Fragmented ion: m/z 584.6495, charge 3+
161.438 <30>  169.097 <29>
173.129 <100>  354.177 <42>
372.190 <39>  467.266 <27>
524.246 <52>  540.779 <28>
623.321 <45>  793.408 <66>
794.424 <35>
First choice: DAFQTLIGLGLVDSFR (60%)
Peak identities:
* 524.246 = y4
* 623.321 = y5
* 793.408 = y7

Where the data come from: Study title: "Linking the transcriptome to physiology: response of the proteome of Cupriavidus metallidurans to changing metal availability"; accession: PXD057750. Sample source (organism): Cupriavidus metallidurans CH34. The digest was prepared with trypsin. Fragment spectra were generated by HCD and measured on Orbitrap Exploris 480.